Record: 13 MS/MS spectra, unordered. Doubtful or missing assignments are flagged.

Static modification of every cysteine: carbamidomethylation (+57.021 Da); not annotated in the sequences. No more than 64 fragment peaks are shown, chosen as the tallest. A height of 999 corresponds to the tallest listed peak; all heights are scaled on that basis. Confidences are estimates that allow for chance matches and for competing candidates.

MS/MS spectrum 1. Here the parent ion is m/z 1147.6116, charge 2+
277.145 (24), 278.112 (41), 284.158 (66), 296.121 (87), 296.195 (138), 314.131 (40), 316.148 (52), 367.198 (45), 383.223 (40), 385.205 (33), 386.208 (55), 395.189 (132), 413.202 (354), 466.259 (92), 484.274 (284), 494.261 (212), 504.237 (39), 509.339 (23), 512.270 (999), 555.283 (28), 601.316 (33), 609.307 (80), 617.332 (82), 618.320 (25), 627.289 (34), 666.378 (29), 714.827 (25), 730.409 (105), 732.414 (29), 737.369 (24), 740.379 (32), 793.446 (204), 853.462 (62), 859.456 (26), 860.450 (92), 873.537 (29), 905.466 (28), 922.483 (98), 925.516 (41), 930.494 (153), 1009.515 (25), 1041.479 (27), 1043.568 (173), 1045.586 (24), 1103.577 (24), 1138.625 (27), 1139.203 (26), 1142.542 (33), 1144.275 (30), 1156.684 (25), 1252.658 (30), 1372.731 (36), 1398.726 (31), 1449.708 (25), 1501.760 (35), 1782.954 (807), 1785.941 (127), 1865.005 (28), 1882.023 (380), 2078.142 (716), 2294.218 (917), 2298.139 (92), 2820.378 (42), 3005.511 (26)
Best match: ESPVVPLAESELLAEILEEAR
Estimated confidence: 0.99
Observed mass: 2293.209 Da
Assigned peaks: 512.270 is b5; 2294.218 is p; 1782.954 is y16; 2078.142 is y19; 1882.023 is y17; 413.202 is b4; 484.274 is a5; 494.261 is b5-H2O; 793.446 is b8; 1043.568 is y9; 930.494 is y8; 296.195 is internal PVV; 395.189 is b4-H2O; 730.409 is y6; 922.483 is b9; 296.121 is b3-H2O; 617.332 is y5; 284.158 is internal SPV; 314.131 is b3; 504.237 is y4; 1372.731 is y12; 1501.760 is y13; 385.205 is a4; 1865.005 is y17-NH3; 1138.625 is p-H2O++; 859.456 is y7; 1009.515 is b10

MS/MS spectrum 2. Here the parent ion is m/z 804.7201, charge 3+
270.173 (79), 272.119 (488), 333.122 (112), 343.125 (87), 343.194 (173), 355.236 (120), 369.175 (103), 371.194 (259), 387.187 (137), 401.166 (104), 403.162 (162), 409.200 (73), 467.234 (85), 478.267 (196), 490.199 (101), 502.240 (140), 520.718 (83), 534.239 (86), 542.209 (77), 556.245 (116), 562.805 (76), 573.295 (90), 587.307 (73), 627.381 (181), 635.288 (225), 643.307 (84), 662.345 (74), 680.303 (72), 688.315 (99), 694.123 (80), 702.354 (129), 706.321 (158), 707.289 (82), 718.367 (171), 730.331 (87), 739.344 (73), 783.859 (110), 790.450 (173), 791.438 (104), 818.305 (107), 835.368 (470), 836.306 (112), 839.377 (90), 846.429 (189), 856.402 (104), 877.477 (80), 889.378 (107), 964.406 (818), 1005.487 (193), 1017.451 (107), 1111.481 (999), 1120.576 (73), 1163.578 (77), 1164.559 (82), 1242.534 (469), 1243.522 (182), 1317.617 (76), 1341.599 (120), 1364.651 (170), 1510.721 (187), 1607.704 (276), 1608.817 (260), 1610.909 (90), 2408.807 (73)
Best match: ILQACGGNSLGSYSASQGVNCIR
Estimated confidence: 0.60
Observed mass: 2411.138 Da
Assigned peaks: 846.429 is y7; 718.367 is y6; 355.236 is b3; 467.234 is y8++

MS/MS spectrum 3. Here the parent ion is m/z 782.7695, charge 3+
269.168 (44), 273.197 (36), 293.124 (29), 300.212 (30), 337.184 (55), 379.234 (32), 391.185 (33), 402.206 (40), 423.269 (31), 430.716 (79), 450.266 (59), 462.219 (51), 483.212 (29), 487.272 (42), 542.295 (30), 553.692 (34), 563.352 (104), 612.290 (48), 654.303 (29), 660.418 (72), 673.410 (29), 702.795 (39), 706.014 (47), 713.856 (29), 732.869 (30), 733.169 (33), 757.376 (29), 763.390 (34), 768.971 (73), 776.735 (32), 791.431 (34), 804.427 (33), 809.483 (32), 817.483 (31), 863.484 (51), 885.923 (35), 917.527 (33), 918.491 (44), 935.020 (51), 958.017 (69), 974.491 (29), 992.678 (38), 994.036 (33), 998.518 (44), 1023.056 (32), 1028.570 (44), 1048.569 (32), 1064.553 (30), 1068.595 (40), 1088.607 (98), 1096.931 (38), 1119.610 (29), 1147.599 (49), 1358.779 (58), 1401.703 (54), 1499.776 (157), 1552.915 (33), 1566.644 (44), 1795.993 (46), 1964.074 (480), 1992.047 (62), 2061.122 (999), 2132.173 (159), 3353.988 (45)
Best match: LTAPPAALLCHLDEALRPLFK
Estimated confidence: 0.90
Observed mass: 2345.287 Da
Assigned peaks: 2061.122 is y18; 1964.074 is y17; 2132.173 is y19; 563.352 is internal PPAALL; 1088.607 is y9; 660.418 is y5; 337.184 is internal APPA; 1795.993 is y15

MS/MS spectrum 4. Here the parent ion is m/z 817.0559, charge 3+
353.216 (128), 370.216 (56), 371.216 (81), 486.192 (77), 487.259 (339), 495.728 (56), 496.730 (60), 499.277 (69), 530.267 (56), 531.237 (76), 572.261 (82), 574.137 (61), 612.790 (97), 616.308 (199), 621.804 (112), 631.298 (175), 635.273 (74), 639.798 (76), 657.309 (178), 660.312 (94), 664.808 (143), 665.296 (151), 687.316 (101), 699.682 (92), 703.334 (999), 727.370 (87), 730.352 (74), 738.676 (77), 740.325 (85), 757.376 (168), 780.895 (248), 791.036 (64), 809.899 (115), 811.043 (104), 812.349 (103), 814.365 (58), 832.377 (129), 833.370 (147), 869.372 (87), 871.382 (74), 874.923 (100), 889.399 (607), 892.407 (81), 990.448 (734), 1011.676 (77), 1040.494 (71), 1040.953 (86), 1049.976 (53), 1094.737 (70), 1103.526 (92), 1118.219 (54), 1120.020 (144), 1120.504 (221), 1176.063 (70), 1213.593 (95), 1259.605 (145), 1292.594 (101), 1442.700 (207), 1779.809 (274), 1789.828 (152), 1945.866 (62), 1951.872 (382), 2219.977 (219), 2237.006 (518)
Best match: VISAQGCKVDNSSLTGESEPQSR
Estimated confidence: 0.90
Observed mass: 2448.146 Da
Assigned peaks: 703.334 is y6; 990.448 is y9; 889.399 is y8; 2237.006 is y21; 487.259 is y4; 780.895 is b15++; 2219.977 is y21-NH3; 1442.700 is b14-NH3; 616.308 is y5; 1259.605 is b12; 664.808 is b13-H2O++; 832.377 is y7; 353.216 is b4-H2O; 811.043 is p-H2O+++; 687.316 is y13-H2O++; 1103.526 is y10; 871.382 is y8-H2O; 730.352 is b14++; 1945.866 is b19-NH3; 814.365 is y7-H2O; 495.728 is y9++

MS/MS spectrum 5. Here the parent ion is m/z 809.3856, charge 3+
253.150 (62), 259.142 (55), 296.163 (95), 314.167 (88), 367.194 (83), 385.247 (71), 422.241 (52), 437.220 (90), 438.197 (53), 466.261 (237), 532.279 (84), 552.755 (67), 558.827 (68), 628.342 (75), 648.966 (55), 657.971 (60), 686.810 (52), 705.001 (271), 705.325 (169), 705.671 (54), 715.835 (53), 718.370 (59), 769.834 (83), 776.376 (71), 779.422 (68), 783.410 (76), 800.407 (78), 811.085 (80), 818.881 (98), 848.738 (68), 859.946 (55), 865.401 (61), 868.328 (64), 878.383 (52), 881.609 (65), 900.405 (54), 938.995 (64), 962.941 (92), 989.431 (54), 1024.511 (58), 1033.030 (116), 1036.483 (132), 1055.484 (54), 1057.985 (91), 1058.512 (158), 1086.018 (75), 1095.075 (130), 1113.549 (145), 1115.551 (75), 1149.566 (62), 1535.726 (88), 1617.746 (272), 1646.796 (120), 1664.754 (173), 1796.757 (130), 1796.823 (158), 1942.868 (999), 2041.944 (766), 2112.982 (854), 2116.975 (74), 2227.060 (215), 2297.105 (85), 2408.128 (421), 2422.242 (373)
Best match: EAIAVFMEHSFKDENQQFQK
Estimated confidence: 0.90
Observed mass: 2425.135 Da
Assigned peaks: 1942.868 is y15; 2112.982 is y17; 2041.944 is y16; 1617.746 is b14-NH3; 705.001 is y17+++; 466.261 is b5-H2O; 1664.754 is y13; 1113.549 is y18++; 1036.483 is y8; 296.163 is b3-H2O; 962.941 is y15-H2O++; 1535.726 is y12; 314.167 is b3; 2297.105 is y19; 367.194 is b4-H2O; 422.241 is y3

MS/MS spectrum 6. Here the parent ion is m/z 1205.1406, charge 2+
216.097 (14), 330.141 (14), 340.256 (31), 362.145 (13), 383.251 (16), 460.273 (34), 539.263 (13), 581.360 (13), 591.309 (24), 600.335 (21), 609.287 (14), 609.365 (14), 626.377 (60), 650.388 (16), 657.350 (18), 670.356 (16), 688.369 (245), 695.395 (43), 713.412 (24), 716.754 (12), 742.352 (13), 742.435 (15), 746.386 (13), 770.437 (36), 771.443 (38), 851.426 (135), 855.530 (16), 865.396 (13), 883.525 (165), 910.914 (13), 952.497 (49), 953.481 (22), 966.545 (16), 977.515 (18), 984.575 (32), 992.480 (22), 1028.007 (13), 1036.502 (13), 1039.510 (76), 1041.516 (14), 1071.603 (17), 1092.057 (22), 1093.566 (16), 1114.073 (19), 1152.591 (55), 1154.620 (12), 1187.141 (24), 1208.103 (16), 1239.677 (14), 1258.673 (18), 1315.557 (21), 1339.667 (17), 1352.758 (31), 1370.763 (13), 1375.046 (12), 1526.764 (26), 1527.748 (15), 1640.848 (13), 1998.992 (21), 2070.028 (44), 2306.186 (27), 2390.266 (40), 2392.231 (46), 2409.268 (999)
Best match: LLLAGGTSGITSWLSTYPMDVVK
Estimated confidence: 0.99
Observed mass: 2408.267 Da
Assigned peaks: 2409.268 is p; 688.369 is y6; 883.525 is b10; 851.426 is y7; 1039.510 is y9; 626.377 is b7; 1152.591 is y10; 952.497 is y8; 2070.028 is y20; 695.395 is b8-H2O; 770.437 is b9; 460.273 is y4; 984.575 is b11; 1352.758 is b14-H2O; 340.256 is b3; 1526.764 is y13; 713.412 is b8; 591.309 is y5; 1092.057 is y21++; 1998.992 is y19; 1071.603 is b12; 855.530 is a10; 966.545 is b11-H2O; 670.356 is y6-H2O; 1239.677 is b13-H2O; 216.097 is internal GGT; 1370.763 is b14

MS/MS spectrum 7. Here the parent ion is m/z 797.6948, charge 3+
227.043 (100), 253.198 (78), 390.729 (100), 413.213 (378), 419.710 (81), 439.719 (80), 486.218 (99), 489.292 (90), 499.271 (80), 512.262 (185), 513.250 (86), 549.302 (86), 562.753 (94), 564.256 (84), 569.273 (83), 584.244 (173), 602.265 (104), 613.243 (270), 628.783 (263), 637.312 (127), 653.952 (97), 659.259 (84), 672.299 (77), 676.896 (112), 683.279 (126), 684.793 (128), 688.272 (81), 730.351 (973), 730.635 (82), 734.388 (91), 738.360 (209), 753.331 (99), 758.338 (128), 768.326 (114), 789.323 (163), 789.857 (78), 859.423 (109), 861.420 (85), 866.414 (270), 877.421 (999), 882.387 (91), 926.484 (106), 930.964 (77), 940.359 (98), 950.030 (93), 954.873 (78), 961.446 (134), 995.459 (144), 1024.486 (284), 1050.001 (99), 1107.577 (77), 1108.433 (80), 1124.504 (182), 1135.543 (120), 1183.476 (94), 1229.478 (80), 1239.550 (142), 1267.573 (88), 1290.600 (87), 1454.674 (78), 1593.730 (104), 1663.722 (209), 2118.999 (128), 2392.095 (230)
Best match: LNFHPEQEEDQFFSMVHEK
Estimated confidence: 0.99
Observed mass: 2390.063 Da
Assigned peaks: 877.421 is y7; 730.351 is y6; 413.213 is y3; 1024.486 is y8; 866.414 is b7; 613.243 is internal PEQEE; 738.360 is b6; 512.262 is b4; 1124.504 is b9; 995.459 is b8; 1239.550 is b10; 1135.543 is y9-NH3; 859.423 is y7-H2O; 562.753 is b9++; 1267.573 is y10

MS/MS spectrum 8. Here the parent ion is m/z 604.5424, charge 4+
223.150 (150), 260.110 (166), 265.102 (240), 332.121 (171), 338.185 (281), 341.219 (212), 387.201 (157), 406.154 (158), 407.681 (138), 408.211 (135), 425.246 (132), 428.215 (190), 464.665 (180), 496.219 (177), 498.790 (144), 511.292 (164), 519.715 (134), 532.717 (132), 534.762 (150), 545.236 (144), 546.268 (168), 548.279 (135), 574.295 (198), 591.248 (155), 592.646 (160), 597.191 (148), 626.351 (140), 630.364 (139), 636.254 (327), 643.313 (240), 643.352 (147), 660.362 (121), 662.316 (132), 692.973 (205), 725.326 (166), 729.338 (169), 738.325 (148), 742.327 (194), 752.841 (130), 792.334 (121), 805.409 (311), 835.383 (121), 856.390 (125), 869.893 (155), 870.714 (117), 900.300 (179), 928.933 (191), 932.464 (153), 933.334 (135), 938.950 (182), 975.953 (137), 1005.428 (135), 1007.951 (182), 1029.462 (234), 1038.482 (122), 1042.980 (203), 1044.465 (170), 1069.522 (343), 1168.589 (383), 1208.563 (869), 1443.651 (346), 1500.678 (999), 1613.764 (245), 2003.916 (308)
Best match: NLLAEFNLGCDVHQTEHVYR
Estimated confidence: 0.90
Observed mass: 2414.140 Da
Assigned peaks: 1500.678 is y12; 1168.589 is y9; 1443.651 is y11; 1069.522 is y8; 2003.916 is y16; 338.185 is y2; 1613.764 is y13; 1029.462 is y17-NH3++; 341.219 is b3; 742.327 is y12-NH3++; 928.933 is y15-H2O++; 496.219 is internal HQTE; 932.464 is y7

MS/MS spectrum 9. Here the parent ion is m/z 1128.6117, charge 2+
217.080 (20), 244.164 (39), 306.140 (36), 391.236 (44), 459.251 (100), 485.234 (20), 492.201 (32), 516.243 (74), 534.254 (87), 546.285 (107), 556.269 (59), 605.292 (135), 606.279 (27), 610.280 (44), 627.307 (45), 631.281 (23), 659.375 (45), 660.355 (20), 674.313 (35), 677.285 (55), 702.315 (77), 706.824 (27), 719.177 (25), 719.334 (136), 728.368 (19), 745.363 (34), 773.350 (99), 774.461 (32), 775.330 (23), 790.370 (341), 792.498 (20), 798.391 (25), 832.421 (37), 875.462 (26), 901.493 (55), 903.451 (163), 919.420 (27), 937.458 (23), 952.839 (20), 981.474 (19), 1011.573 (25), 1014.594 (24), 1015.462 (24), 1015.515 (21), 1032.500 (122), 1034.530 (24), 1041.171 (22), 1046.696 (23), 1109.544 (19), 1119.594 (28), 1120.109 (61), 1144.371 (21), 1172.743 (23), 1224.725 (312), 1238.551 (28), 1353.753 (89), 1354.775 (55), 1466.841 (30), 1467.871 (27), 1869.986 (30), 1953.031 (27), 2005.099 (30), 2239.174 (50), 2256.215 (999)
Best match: YAALDANAIEPLLELLSTNPK
Estimated confidence: 0.99
Observed mass: 2255.209 Da
Assigned peaks: 2256.215 is p; 790.370 is b8; 1224.725 is y11; 903.451 is b9; 719.334 is b7; 605.292 is b6; 1032.500 is b10; 546.285 is y5; 459.251 is y4; 773.350 is b8-NH3; 1353.753 is y12; 534.254 is b5; 702.315 is b7-NH3; 516.243 is b5-H2O; 1120.109 is p-NH3++; 901.493 is y8; 659.375 is y6; 244.164 is y2; 306.140 is b3; 2005.099 is y19-NH3; 1466.841 is y13; 1119.594 is p-H2O++; 875.462 is a9; 1011.573 is y19++; 1015.462 is b10-NH3; 1014.594 is y9

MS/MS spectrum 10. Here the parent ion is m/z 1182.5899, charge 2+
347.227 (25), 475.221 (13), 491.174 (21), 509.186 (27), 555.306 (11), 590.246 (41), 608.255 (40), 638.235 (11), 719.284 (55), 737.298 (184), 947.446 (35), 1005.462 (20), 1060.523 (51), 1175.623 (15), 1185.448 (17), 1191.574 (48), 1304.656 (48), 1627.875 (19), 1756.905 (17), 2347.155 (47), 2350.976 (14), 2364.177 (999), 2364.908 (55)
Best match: EYSEVEPIILSVGEEDEVSIK
Estimated confidence: 0.90
Observed mass: 2363.165 Da
Assigned peaks: 2364.177 is p; 737.298 is b6; 719.284 is b6-H2O; 1060.523 is b9; 1304.656 is y12; 1191.574 is y11; 590.246 is b5-H2O; 608.255 is b5; 947.446 is b8; 509.186 is b4; 347.227 is y3; 491.174 is b4-H2O; 1005.462 is y9; 1627.875 is y15; 1756.905 is y16

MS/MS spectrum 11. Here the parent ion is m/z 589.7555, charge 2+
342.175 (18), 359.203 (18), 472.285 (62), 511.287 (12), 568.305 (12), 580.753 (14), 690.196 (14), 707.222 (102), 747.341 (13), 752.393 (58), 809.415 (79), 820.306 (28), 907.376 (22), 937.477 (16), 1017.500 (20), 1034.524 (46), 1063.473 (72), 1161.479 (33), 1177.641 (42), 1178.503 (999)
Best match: DRCCDIPSR
Estimated confidence: 0.99
Observed mass: 1177.496 Da
Assigned peaks: 1178.503 is p; 707.222 is b5; 1063.473 is y8; 472.285 is y4; 820.306 is b6; 907.376 is y7; 359.203 is y3; 342.175 is y3-NH3; 580.753 is p-H2O++; 690.196 is b5-NH3; 747.341 is y6

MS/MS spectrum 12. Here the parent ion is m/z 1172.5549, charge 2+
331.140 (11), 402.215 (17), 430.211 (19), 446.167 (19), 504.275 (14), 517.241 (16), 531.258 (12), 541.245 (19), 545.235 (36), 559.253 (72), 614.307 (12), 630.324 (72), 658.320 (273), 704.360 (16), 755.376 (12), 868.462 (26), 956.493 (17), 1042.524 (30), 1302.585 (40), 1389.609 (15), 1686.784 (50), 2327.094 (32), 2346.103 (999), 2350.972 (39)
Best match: LCGVEVPLSSPAADEDAETEVR
Estimated confidence: 0.90
Observed mass: 2343.095 Da
Assigned peaks: 658.320 is b6; 559.253 is b5; 630.324 is a6; 1686.784 is y16; 1302.585 is y12; 1042.524 is b10; 868.462 is b8; 541.245 is b5-H2O; 446.167 is internal CGVE; 430.211 is b4; 402.215 is a4; 704.360 is y6; 1389.609 is y13; 504.275 is y4; 755.376 is b7; 531.258 is a5; 331.140 is b3

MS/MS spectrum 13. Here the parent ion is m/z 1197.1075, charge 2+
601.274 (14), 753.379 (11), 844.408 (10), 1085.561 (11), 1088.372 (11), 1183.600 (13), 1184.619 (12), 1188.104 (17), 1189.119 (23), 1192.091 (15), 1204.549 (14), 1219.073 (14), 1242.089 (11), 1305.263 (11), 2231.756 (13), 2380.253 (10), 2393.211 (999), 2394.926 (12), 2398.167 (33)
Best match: ELDDKLEQLVNQTDDLLTYK
Estimated confidence: 0.60
Observed mass: 2392.200 Da
Assigned peaks: 2393.211 is p; 1188.104 is p-H2O++; 601.274 is b5; 1183.600 is b10

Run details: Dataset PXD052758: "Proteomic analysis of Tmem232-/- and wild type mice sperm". Sample origin: Mus musculus. The digest was prepared with trypsin. The instrument used was timsTOF Pro. Note that fragments of known charge are reported as if singly charged.